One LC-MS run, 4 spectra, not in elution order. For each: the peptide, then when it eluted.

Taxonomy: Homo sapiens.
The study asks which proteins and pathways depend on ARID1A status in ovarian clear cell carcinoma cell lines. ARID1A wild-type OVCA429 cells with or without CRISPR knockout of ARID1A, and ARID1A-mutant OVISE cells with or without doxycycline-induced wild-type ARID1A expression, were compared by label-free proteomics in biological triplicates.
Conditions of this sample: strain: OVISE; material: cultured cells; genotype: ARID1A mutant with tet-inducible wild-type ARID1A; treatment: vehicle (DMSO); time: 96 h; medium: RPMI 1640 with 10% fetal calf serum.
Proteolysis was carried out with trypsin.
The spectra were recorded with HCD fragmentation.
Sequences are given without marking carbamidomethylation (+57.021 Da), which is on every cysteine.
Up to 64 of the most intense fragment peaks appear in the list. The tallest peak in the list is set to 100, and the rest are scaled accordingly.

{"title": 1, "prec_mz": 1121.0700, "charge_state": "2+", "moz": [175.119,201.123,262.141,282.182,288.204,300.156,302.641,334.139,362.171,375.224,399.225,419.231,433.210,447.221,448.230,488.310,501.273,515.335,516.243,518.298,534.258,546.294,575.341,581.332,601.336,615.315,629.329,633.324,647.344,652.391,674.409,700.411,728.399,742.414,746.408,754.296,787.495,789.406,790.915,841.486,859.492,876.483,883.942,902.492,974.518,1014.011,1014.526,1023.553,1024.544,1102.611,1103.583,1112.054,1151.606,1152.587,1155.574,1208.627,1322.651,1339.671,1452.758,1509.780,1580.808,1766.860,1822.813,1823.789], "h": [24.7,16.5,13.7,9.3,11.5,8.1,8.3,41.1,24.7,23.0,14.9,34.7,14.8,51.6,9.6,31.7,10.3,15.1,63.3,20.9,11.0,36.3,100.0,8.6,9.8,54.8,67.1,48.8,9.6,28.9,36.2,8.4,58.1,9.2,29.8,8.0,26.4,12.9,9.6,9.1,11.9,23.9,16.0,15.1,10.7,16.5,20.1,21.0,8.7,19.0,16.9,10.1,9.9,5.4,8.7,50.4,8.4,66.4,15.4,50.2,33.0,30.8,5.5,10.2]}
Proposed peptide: VDFLGEAGIMGQFSHHNIIR
Confidence: 99%
Ion assignments:
* 175.119 = y(1)
* 288.204 = y(2)
* 300.156 = internal-LGE
* 362.171 = b(3)
* 433.210 = internal-DFLG
* 447.221 = internal-FLGE
* 515.335 = y(4)
* 652.391 = y(5)
* 790.915 = y(14)^2
* 876.483 = y(7)
* 883.942 = y(16)^2
* 1014.011 = y(18)^2
* 1023.553 = y(8)
* 1112.054 = parent-H2O^2
* 1151.606 = y(9)
* 1208.627 = y(10)
* 1322.651 = y(11)-NH3
* 1339.671 = y(11)
* 1452.758 = y(12)
* 1509.780 = y(13)
* 1580.808 = y(14)
* 1766.860 = y(16)
* 1822.813 = b(17)-H2O
Recorded at 169.3 min

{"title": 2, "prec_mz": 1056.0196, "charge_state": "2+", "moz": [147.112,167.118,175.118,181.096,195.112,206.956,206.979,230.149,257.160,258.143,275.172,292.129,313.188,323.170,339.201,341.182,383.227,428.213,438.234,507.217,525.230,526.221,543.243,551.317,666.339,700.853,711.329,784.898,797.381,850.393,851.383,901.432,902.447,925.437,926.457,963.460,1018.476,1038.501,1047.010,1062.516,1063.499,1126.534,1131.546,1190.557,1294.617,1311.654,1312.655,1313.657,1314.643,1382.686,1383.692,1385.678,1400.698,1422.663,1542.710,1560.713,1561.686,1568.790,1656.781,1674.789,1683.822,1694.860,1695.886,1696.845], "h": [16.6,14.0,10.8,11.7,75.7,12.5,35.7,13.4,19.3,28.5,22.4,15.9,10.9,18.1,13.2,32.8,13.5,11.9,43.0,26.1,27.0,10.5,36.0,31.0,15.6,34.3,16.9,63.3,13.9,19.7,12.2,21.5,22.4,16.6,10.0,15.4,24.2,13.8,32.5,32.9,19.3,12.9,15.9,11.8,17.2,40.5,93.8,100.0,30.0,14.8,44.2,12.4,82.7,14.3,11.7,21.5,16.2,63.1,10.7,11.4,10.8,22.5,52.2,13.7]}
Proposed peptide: [Acetyl]-LGQSDPAPLQHQMDIYQK
Confidence: 99%
Ion assignments:
* 147.112 = y(1)
* 195.112 = b(2)-H2O
* 257.160 = y(2)-H2O
* 258.143 = y(2)-NH3
* 275.172 = y(2)
* 292.129 = internal-YQ
* 313.188 = a(3)
* 323.170 = b(3)-H2O
* 339.201 = internal-PLQ
* 341.182 = b(3)
* 428.213 = b(4)
* 438.234 = y(3)
* 525.230 = b(5)-H2O
* 526.221 = b(5)-NH3
* 543.243 = b(5)
* 551.317 = y(4)
* 666.339 = y(5)
* 700.853 = y(11)^2
* 711.329 = b(7)
* 784.898 = y(13)^2
* 797.381 = y(6)
* 925.437 = y(7)
* 1047.010 = parent-H2O^2
* 1062.516 = y(8)
* 1190.557 = y(9)
* 1314.643 = b(12)
* 1382.686 = y(11)-H2O
* 1400.698 = y(11)
* 1542.710 = b(14)-H2O
* 1560.713 = b(14)
* 1568.790 = y(13)
* 1656.781 = b(15)-NH3
* 1683.822 = y(14)
Recorded at 111.8 min

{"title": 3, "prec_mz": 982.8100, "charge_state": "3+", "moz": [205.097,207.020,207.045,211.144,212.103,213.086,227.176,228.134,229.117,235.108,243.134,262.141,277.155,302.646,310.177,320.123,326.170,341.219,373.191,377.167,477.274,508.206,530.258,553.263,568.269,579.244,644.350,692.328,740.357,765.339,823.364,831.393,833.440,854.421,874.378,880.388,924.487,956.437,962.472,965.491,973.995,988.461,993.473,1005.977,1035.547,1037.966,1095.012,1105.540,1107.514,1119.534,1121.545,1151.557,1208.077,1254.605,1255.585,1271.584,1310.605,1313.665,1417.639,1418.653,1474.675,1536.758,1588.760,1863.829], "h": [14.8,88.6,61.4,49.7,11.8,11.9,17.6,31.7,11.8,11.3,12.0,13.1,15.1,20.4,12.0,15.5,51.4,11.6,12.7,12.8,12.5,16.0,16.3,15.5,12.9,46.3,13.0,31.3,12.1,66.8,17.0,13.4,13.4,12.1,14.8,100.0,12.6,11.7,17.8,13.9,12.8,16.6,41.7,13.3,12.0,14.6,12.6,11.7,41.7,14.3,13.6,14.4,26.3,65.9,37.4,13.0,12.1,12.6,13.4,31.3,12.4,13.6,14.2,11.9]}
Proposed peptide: LLSYINEEPLDANGYFNLGMLAMDDK
Confidence: 99%
Ion assignments:
* 227.176 = b(2)
* 262.141 = y(2)
* 326.170 = internal-PLD
* 373.191 = internal-GMLA
* 377.167 = y(3)
* 477.274 = b(4)
* 508.206 = y(4)
* 568.269 = internal-PLDANG
* 579.244 = y(5)
* 692.328 = y(6)
* 823.364 = y(7)
* 833.440 = b(7)
* 880.388 = y(8)
* 962.472 = b(8)
* 993.473 = y(9)
* 1107.514 = y(10)
* 1254.605 = y(11)
* 1417.639 = y(12)
* 1474.675 = y(13)
Recorded at 231.1 min

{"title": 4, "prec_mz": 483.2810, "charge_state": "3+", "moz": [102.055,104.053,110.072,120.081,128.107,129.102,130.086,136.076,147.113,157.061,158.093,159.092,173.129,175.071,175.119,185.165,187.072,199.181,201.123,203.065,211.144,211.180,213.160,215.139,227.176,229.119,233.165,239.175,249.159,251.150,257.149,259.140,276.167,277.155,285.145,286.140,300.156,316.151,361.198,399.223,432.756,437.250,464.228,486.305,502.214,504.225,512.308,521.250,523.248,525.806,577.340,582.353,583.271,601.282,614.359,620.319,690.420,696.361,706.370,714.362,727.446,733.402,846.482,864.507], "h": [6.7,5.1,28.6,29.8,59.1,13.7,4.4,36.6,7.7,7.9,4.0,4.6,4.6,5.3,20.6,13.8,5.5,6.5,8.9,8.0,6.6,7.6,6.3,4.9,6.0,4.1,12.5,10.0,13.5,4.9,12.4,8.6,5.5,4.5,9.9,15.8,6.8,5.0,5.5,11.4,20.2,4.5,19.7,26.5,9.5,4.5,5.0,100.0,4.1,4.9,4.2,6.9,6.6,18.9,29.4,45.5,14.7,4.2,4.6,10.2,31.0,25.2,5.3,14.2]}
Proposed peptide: [Acetyl]-LELSVHLQPITR
Confidence: 99%
Ion assignments:
* 102.055 = imm. E
* 110.072 = imm. H
* 128.107 = a(1)
* 158.093 = y(1)-NH3
* 175.119 = y(1)
* 257.149 = a(2)
* 259.140 = y(2)-NH3
* 276.167 = y(2)
* 285.145 = b(2)
* 361.198 = b(6)^2
* 432.756 = y(7)^2
* 437.250 = internal-LSVH
* 486.305 = y(4)
* 525.806 = y(9)^2
* 582.353 = y(10)^2
* 614.359 = y(5)
* 727.446 = y(6)
* 864.507 = y(7)
Recorded at 153.5 min